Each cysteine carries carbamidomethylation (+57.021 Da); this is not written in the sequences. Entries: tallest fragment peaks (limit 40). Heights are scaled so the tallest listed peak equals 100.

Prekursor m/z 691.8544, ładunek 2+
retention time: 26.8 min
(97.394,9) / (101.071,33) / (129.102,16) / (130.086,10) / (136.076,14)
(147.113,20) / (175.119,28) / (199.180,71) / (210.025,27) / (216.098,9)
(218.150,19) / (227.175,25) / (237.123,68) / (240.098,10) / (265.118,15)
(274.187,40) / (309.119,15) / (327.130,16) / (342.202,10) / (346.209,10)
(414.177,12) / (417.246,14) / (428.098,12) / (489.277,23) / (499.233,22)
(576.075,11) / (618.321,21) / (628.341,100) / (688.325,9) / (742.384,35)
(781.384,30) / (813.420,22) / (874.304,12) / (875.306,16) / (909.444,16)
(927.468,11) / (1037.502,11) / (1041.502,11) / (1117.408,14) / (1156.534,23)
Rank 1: LLDNNANPNAQAK
Estimated confidence: high, 99%
Mods: none; Monoisotopic mass: 1381.6950 Da; Precursor error: -0.5 ppm; Explained intensity: 51%; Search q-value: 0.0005; From protein: Ankyrin (PLOB_00047124, A0ABN8PV54); Protein positions: 581-593; Neutral mass: 1381.694 Da; Peptide ends: one end was not made by the enzyme
Assignments: 147.11 -> y1, 218.15 -> y2, 346.21 -> y3, 417.25 -> y4, 628.34 -> y6, 742.38 -> y7, 813.42 -> y8, 927.47 -> y9, 1041.50 -> y10, 1156.53 -> y11, 227.18 -> b2, 342.20 -> b3, 1037.50 -> b10, 129.10 -> y1-H2O, 130.09 -> y1-NH3, 199.18 -> a2, 414.18 -> int NNAN, 101.07 -> imm(Q)

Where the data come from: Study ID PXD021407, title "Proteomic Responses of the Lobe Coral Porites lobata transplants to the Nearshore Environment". The sample material stems from Porites lobata. Sample conditions: material: coral fragment; extract: host S9 post-mitochondrial protein fraction, tryptic digest. The proteins had been digested by trypsin. The instrument was Q Exactive, and the fragmentation method was HCD.